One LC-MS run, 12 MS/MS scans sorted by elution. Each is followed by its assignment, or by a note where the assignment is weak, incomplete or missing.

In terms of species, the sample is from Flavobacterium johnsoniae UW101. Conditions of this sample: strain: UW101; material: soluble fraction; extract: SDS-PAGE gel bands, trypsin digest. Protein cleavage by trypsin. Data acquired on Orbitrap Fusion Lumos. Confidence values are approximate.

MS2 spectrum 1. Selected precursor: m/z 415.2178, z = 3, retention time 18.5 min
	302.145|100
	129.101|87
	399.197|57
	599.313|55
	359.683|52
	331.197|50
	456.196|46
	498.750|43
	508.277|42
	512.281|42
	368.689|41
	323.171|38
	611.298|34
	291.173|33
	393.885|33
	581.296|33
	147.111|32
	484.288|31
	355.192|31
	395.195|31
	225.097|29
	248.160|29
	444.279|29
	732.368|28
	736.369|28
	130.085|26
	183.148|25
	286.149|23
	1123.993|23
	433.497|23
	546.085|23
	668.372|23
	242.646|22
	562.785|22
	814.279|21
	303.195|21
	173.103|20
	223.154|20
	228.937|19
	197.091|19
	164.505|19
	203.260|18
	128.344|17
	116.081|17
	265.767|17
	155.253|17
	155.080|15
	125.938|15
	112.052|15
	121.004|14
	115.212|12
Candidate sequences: {"REP[Oxidation]ISHIM[Oxidation]TK": "65%"}
Peak identities: 129.101: y1-H2O, 130.085: y1-NH3, 147.111: y1, 248.160: y2, 286.149: b2, 291.173: y5-CH4SO(2+), 323.171: y5(2+), 331.197: y3-CH4SO, 359.683: b6-H2O(2+), 368.689: b6(2+), 393.885: precursor-CH4SO(3+), 395.195: y3, 399.197: b3, 444.279: y4-CH4SO, 484.288: a4, 498.750: b8(2+), 508.277: y4, 512.281: b4, 581.296: b5-H2O, 599.313: b5, 668.372: y6-CH4SO, 732.368: y6, 736.369: b6

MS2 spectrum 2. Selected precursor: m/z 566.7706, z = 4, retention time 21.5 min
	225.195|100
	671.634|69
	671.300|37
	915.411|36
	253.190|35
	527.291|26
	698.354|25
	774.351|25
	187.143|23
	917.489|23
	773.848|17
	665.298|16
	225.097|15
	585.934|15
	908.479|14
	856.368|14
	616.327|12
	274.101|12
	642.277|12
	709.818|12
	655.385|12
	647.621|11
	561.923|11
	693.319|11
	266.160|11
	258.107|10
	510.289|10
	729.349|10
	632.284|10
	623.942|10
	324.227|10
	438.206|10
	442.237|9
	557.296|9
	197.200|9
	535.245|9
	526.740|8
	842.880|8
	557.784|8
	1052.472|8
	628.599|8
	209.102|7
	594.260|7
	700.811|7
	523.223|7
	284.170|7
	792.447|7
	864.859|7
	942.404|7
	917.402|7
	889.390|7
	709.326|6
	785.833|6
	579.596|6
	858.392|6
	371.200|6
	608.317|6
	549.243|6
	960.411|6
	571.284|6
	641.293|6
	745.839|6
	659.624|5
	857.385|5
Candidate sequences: {"[Delta:H(2)C(2)]-ILAADAHGAHGTAHGESAEASHK": "80%"}
Peak identities: 209.102: internal AH, 225.097: internal SH, 225.195: a2, 253.190: b2, 258.107: internal AAD, 266.160: y2-H2O, 274.101: internal GES, 284.170: y2, 324.227: b3, 371.200: y3, 442.237: y4, 510.289: b5, 526.740: y10(2+), 561.923: y17(3+), 571.284: y5, 623.942: y19(3+), 632.284: y13-H2O(2+), 641.293: y13(2+), 647.621: y20(3+), 671.300: y21(3+), 671.634: y21(3+) 13C, 700.811: y14-H2O(2+), 709.818: y14(2+), 729.349: y7, 773.848: y16(2+), 774.351: y16(2+) 13C, 858.392: y8, 915.411: y9, 1052.472: y10

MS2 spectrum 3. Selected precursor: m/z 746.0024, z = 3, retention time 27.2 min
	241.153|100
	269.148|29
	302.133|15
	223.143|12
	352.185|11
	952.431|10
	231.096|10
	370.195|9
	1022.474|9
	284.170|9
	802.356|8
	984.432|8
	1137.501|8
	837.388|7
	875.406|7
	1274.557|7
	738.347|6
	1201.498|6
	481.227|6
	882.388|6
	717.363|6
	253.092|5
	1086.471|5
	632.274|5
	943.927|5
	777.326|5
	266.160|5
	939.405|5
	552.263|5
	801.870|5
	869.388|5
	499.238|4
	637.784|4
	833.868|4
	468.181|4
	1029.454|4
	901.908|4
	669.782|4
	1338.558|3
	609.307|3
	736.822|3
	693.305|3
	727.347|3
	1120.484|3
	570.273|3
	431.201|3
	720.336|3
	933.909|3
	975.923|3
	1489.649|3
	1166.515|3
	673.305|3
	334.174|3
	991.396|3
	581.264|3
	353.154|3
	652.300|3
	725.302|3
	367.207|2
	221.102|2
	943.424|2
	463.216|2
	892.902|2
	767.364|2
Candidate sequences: {"[Delta:H(2)C(2)]-ELTEALSQHDFHEQNM[Oxidation]HK": "90%"}
Precursor mass error: -7.2 ppm
Bonds covered: 12 of 17
Taxon: Flavobacterium johnsoniae
Peak identities: 231.096: internal TE, 241.153: a2, 253.092: internal HD, 266.160: y2-H2O, 269.148: b2, 284.170: y2, 302.133: internal TEA, 352.185: b3-H2O, 353.154: internal SQH, 367.207: y3-CH4SO, 370.195: b3, 431.201: y3, 468.181: internal SQHD, 481.227: b4-H2O, 499.238: b4, 552.263: b5-H2O, 570.273: b5, 609.307: y5-CH4SO, 637.784: y10-CH4SO(2+), 669.782: y10(2+), 673.305: y5, 725.302: y11-NH3(2+), 738.347: y6-CH4SO, 777.326: y12(2+), 801.870: y13-CH4SO(2+), 833.868: y13(2+), 837.388: y14-CH4SO(2+), 869.388: y14(2+), 875.406: y7-CH4SO, 901.908: y15-CH4SO(2+), 933.909: y15(2+), 939.405: y7, 952.431: y16-CH4SO(2+), 975.923: y16-NH3(2+), 984.432: y16(2+), 1022.474: y8-CH4SO, 1086.471: y8, 1137.501: y9-CH4SO, 1201.498: y9, 1274.557: y10-CH4SO, 1338.558: y10, 1489.649: y12-CH4SO

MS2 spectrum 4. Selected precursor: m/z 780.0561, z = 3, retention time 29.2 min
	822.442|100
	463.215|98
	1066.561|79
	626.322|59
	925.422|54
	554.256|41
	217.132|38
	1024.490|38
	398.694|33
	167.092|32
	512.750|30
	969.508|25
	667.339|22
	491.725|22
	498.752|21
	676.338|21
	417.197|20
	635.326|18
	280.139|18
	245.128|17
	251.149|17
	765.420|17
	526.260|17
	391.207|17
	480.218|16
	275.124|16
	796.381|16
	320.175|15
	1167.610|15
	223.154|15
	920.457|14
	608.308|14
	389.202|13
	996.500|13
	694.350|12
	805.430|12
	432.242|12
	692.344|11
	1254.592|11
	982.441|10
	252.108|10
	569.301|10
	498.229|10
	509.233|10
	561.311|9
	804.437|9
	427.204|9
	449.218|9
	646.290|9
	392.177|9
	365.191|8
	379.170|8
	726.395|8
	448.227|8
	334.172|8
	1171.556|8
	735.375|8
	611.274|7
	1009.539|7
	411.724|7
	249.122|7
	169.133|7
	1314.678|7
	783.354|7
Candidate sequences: {"AAHHHIEEVFTPFPVH[Carbamidomethyl]GLDK": "75%"}
Peak identities: 217.132: internal PF-CO, 223.154: internal HI-CO, 245.128: internal PF, 249.122: internal FT, 251.149: internal HI, 252.108: internal H[Carbamidomethyl]G, 275.124: internal HH, 280.139: b3, 334.172: b6(2+), 365.191: internal H[Carbamidomethyl]GL, 389.202: a4, 391.207: internal PVH[Carbamidomethyl], 398.694: b7(2+), 411.724: y7(2+), 417.197: b4, 432.242: y4, 448.227: internal PVH[Carbamidomethyl]G, 463.215: b8(2+), 480.218: internal H[Carbamidomethyl]GLD, 509.233: internal HIEE, 512.750: b9(2+), 526.260: a5, 554.256: b5, 561.311: internal PVH[Carbamidomethyl]GL, 608.308: y5-H2O, 626.322: y5, 635.326: internal PFPVH[Carbamidomethyl], 667.339: b6, 676.338: internal PVH[Carbamidomethyl]GLD, 692.344: internal PFPVH[Carbamidomethyl]G, 796.381: b7, 804.437: y7-H2O, 822.442: y7, 925.422: b8, 969.508: y8, 996.500: a9, 1024.490: b9, 1066.561: y9, 1167.610: y10, 1171.556: b10, 1254.592: b11-H2O, 1314.678: y11

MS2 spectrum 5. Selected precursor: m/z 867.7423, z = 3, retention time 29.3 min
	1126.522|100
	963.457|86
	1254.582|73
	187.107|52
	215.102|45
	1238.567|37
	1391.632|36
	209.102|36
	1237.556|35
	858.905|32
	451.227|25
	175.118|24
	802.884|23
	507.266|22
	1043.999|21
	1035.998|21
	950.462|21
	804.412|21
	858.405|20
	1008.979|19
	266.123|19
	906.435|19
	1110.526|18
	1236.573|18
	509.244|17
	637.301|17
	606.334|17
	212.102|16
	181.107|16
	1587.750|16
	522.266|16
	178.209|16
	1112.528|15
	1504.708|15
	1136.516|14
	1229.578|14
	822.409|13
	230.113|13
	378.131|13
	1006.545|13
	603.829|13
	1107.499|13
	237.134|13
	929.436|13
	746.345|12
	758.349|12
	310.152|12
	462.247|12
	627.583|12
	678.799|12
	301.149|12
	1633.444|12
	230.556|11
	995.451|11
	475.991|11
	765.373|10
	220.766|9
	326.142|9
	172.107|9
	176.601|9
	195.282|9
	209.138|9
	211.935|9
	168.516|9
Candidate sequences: {"DVVHATQAQM[Oxidation]LH[Oxidation]QFGGENVFQGR": "60%"}
Peak identities: 175.118: y1, 187.107: a2, 215.102: b2, 301.149: internal ATQ, 310.152: internal HAT, 451.227: b4, 507.266: y4, 522.266: b5, 606.334: y5, 746.345: b13(2+), 822.409: b8, 906.435: y8, 950.462: b9, 963.457: y9, 1110.526: y10, 1238.567: y11, 1391.632: y12, 1504.708: y13, 1587.750: y14-CH4SO

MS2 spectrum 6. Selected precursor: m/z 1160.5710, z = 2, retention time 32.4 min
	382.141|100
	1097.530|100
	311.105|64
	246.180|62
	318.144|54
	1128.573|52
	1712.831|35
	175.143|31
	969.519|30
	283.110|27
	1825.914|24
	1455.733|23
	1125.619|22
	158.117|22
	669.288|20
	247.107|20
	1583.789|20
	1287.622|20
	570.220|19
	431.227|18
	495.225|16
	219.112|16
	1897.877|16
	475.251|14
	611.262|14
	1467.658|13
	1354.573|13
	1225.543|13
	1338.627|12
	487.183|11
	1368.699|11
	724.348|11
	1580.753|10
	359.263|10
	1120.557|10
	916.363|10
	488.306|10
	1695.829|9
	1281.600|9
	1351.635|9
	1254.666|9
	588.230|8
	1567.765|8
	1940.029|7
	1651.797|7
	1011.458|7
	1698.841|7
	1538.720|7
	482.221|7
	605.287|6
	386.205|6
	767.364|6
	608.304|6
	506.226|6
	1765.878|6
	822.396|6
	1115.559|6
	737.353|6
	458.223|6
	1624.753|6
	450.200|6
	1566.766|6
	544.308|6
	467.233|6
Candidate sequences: unassigned

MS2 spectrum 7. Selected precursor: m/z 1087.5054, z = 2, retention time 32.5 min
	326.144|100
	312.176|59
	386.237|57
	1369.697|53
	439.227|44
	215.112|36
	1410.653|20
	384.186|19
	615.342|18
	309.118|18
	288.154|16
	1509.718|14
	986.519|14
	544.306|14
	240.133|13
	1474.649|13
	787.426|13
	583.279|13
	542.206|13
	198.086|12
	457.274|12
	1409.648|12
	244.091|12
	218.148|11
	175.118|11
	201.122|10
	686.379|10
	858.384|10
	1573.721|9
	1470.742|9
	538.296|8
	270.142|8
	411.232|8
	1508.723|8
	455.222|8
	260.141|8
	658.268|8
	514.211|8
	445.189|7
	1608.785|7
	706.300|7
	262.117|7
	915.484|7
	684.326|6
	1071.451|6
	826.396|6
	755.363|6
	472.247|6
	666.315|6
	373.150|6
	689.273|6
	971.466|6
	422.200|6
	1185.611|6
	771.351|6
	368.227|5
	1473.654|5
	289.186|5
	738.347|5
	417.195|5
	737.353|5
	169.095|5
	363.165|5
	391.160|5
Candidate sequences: {"[Acetyl]-NGQIVVGNTMM[Oxidation]LSLAC[Carbamidomethyl]DHR": "20%", "[Acetyl]-NGQIVVGNTM[Oxidation]MLSLAC[Carbamidomethyl]DHR": "15%"}
Peak identities (top candidate): 175.118: y1, 312.176: y2, 455.222: b4, 658.268: y5, 771.351: y6, 858.384: y7, 971.466: y8

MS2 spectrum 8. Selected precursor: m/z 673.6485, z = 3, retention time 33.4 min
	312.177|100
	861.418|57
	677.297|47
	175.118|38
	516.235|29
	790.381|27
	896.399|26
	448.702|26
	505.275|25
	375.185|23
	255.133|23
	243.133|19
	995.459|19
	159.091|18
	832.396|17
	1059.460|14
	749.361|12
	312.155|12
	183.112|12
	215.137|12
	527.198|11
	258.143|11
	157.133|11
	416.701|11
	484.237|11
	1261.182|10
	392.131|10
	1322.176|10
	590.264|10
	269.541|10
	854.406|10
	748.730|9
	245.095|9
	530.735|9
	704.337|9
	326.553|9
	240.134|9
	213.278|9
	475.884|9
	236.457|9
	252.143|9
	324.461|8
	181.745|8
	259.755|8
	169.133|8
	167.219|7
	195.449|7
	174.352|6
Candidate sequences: {"[Acetyl]-VEIHPMM[Oxidation]YVALSYDHR": "75%"}
Peak identities: 175.118: y1, 243.133: a2, 312.177: y2, 375.185: b6(2+), 448.702: b7(2+), 590.264: y4, 677.297: y5, 749.361: b6, 790.381: y6, 832.396: b7-CH4SO, 861.418: y7, 896.399: b7, 995.459: b8-CH4SO, 1059.460: b8

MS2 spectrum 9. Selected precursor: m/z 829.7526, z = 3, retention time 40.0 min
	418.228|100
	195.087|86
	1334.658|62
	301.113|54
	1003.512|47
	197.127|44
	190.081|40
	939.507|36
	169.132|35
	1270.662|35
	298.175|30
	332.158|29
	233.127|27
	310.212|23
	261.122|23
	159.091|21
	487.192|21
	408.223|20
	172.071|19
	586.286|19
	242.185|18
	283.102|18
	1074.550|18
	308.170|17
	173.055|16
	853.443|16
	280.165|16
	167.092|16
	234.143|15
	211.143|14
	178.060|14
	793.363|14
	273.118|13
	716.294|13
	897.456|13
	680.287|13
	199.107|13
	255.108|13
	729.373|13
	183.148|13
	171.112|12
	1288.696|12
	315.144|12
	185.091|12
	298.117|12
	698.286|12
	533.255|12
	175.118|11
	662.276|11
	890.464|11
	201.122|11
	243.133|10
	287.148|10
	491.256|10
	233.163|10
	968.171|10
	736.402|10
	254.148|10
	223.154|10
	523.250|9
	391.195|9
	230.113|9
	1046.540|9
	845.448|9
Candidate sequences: {"N[Deamidated]GQWQTPVIKPYAPILM[Oxidation]DPSSK": "95%"}
Molecular formula: C113H175N27O34S
Precursor mass error: -6.3 ppm
Bonds covered: 12 of 21
Taxon: Flavobacterium johnsoniae
Peak identities: 159.091: immonium W, 173.055: b2, 234.143: y2, 273.118: a3, 280.165: internal TPV-H2O, 283.102: b3-H2O, 298.175: internal TPV, 301.113: b3, 310.212: internal PVI, 332.158: internal PYA, 418.228: y4, 487.192: b4, 533.255: y5, 586.286: internal PILM[Oxidation]D, 662.276: y6-H2O, 680.287: y6, 698.286: b6-H2O, 716.294: b6, 729.373: y7-CH4SO, 793.363: y7, 939.507: y9-CH4SO, 1003.512: y9, 1074.550: y10, 1270.662: y12-CH4SO, 1334.658: y12

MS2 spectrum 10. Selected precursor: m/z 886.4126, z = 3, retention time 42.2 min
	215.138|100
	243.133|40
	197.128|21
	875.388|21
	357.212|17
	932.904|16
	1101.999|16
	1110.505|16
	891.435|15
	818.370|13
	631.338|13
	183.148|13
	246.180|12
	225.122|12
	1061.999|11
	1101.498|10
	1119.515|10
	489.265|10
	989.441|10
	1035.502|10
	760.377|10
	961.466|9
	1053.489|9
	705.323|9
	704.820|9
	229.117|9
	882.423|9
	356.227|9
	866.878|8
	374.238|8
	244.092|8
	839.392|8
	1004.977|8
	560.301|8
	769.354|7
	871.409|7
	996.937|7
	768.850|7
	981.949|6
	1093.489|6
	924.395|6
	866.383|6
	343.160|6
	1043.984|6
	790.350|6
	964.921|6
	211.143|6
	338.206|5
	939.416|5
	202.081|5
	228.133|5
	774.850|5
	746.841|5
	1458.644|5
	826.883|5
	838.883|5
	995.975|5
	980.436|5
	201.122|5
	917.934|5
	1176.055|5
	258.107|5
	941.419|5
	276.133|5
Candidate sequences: unidentified

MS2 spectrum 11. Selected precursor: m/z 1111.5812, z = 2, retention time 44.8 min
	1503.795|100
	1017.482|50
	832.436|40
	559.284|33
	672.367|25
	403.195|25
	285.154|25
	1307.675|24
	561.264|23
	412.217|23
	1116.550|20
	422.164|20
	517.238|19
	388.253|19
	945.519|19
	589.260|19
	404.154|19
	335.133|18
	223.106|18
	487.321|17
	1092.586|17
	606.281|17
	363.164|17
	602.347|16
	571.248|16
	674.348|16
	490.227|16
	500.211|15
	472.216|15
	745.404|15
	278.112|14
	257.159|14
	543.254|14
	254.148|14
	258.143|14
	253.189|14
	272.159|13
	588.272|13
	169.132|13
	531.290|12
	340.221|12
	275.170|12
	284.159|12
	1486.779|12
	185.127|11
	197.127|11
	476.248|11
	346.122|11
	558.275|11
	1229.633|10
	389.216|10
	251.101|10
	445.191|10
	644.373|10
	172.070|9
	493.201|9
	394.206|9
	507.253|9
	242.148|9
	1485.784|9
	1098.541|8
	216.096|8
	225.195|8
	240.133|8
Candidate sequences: {"LASYNGIPVSQFLSE[Methyl]DVLQK": "90%"}
Molecular formula: C101H160N24O32
Precursor mass error: -6.8 ppm
Bonds covered: 13 of 19
Taxon: Flavobacterium johnsoniae
Peak identities: 185.127: b2, 254.148: b3-H2O, 257.159: y2-H2O, 258.143: y2-NH3, 272.159: b3, 275.170: y2, 284.159: internal PVS, 285.154: internal NGI, 335.133: internal YNG, 346.122: internal SE[Methyl]D, 363.164: internal SQF, 388.253: y3, 389.216: internal QFL, 412.217: internal PVSQ, 422.164: internal SYNG, 445.191: internal SE[Methyl]DV, 476.248: internal SQFL, 487.321: y4, 559.284: internal PVSQF, 588.272: b6-H2O, 589.260: b6-NH3, 602.347: y5, 606.281: b6, 672.367: internal PVSQFL, 745.404: y6, 832.436: y7, 945.519: y8, 1092.586: y9, 1307.675: y11, 1485.784: y13-H2O, 1486.779: y13-NH3, 1503.795: y13

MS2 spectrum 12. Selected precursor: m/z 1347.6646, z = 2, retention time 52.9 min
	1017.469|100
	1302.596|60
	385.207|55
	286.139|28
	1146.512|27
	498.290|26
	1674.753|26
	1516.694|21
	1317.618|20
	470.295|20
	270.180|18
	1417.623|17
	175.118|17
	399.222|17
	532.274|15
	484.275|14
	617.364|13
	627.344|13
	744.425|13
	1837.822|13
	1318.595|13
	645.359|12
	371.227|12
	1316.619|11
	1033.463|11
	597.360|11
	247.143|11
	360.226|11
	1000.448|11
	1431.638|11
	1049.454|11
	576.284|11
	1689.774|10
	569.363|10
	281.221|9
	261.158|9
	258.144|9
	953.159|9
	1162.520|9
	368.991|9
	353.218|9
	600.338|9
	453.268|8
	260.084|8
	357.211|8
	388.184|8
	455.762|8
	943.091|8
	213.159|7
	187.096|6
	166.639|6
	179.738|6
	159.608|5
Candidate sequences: no peptide assigned